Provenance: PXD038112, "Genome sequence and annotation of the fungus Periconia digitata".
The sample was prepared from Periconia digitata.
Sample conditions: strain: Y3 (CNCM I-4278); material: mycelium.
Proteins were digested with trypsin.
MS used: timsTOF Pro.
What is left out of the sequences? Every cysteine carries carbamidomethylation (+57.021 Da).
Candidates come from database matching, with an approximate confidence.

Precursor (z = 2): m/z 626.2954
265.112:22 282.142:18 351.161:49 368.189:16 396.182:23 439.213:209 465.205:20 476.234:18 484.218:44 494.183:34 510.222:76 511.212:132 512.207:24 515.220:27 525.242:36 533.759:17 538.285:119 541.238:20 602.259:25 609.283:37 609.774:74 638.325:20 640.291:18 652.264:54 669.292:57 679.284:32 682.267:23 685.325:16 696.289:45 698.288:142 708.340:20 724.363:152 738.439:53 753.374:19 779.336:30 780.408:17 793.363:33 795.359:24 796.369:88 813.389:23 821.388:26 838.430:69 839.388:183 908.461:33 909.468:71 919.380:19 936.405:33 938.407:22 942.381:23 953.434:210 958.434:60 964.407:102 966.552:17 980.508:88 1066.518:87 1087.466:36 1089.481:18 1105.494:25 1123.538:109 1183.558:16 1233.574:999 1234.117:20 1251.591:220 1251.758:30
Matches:
1) QGLNDWVYEK (0.99)
Elemental formula: C57H82N14O18
Monoisotopic mass: 1250.5932 Da
Precursor mass error: -13.5 ppm
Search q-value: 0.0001
Species: Periconia digitata
Residues whose order the peaks leave open: Y8-E9
Peak assignments:
439.213 → y3
538.285 → y4
724.363 → y5
839.388 → y6
953.434 → y7
1066.518 → y8
533.759 → y8 2+
1123.538 → y9
813.389 → b7
1105.494 → b9
821.388 → y6-H2O
936.405 → y7-NH3
525.242 → y8-NH3 2+
282.142 → b3-NH3
396.182 → b4-NH3
510.222 → b5-H2O
511.212 → b5-NH3
796.369 → b7-NH3
958.434 → b8-H2O
1087.466 → b9-H2O
1251.591 → precursor
515.220 → internal-NDWV